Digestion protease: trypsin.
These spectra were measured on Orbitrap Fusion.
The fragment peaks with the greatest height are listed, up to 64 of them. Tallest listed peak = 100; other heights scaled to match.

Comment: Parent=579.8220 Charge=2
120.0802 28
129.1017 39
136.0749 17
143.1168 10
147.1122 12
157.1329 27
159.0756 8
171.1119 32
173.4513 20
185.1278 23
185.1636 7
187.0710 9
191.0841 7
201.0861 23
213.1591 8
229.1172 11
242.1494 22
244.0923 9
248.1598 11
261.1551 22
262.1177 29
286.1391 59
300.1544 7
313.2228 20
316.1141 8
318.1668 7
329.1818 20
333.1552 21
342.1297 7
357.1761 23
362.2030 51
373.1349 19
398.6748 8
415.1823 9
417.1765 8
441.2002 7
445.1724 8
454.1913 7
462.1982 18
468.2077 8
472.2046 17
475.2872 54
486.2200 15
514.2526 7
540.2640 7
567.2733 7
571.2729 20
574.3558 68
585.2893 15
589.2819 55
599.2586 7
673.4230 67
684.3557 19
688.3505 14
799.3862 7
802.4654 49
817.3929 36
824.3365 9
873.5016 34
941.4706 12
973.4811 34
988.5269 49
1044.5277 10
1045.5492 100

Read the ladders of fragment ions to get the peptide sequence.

The precursor ion at m/z 579.8220 carries charge 2+, so its neutral mass is 1157.629 Da.

The y ladder begins at 19.018 (water plus a proton) and is read from the C-terminus:
y1 147.1122: +128.0944 = K
y2 261.1551: +114.0429 = N
y3 362.2030: +101.0479 = T
y4 475.2872: +113.0842 = L/I
y5 574.3558: +99.0686 = V
y6 673.4230: +99.0672 = V
y7 802.4654: +129.0424 = E
y8 873.5016: +71.0362 = A
y9 988.5269: +115.0253 = D
y10 1045.5492: +57.0223 = G
Step from the last y ion to MH+: 113.09 = L/I

The b-ion series, read from the N-terminus, with a start of 1.007 (one proton):
b2 171.1119: +170.1046 = a gap (could be A + V, or G + L/I, in either order)
b3 286.1391: +115.0272 = D
b4 357.1761: +71.0370 = A
b5 486.2200: +129.0439 = E
b6 585.2893: +99.0693 = V
b7 684.3557: +99.0664 = V

Match: IGDAEVVITNK, calculated mass 1157.629 Da. The masses do not tell L from I, so that choice is not read from the ladders.

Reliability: 0.99
Peak assignments:
- y10, 1045.5492
- y5, 574.3558
- y6, 673.4230
- b3, 286.1391
- y4, 475.2872
- y3, 362.2030
- y7, 802.4654
- y9, 988.5269
- y1-H2O, 129.1017
- y8, 873.5016
- b2, 171.1119
- internal AE, 201.0861
- b4, 357.1761
- y2, 261.1551
- a4, 329.1818
- internal GDAE, 373.1349
- b7, 684.3557
- b5, 486.2200
- b6, 585.2893
- y1, 147.1122
- internal EV, 229.1172
- a2, 143.1168
- internal DAEV, 415.1823
- internal GDA, 244.0923
- internal DA, 187.0710
- b5-H2O, 468.2077
- internal VI, 213.1591
- internal DAE, 316.1141
- internal DA-CO, 159.0756
- internal AEV, 300.1544
- b6-H2O, 567.2733
- internal VI-CO, 185.1636
Likely also present: LAGVEVPEDTK, 2+, precursor 579.31. Ions: b2 185.1278, b3 242.1494, y2 248.1598, y5 589.2819, y6 688.3505, y7 817.3929, y9 973.4811